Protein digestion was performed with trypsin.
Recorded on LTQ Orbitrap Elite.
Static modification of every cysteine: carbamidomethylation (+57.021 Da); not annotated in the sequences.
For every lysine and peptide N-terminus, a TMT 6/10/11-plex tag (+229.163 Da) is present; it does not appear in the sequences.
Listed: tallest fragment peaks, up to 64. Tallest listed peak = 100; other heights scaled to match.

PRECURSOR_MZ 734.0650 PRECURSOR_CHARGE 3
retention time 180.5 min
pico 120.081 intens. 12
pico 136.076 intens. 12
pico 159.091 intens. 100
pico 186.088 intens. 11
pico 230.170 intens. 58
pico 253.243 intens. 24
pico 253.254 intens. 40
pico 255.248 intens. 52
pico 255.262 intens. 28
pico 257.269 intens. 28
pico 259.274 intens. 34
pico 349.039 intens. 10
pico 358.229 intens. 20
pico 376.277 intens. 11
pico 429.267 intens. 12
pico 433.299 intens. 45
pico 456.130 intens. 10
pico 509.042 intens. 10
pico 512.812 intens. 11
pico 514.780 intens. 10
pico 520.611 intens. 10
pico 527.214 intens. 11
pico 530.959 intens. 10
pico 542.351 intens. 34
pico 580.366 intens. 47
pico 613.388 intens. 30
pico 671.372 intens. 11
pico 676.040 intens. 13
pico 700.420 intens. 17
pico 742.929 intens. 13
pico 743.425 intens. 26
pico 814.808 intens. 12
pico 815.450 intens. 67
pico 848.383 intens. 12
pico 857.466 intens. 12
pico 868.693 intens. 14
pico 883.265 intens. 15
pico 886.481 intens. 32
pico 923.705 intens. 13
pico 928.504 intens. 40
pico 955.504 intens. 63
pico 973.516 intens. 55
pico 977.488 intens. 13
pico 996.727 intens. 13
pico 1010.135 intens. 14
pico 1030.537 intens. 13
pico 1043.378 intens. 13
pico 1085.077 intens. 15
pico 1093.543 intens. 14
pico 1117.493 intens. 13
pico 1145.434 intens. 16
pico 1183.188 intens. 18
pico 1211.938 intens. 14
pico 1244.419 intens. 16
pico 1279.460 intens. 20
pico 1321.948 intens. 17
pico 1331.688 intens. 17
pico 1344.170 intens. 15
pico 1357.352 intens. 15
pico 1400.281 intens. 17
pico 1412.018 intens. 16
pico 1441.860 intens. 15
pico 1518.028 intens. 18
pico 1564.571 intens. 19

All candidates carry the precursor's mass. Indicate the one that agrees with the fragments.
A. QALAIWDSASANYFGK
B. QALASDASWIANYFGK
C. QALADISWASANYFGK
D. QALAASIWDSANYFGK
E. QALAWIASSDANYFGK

B = QALASDASWIANYFGK. Matching the b and y ions to the spectrum gives 11 for A, 14 for B, 11 for C, 11 for D and 11 for E.

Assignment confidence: 0.99
Explained peaks: 120.081 is imm. F | 136.076 is imm. Y | 159.091 is imm. W | 186.088 is AN internal | 230.170 is cleaved tag | 358.229 is b1 | 376.277 is y1 | 429.267 is b2 | 433.299 is y2 | 542.351 is b3 | 580.366 is y3 | 613.388 is b4 | 700.420 is b5 | 743.425 is y4 | 815.450 is b6 | 857.466 is y5 | 886.481 is b7 | 928.504 is y6 | 955.504 is b8-H2O | 973.516 is b8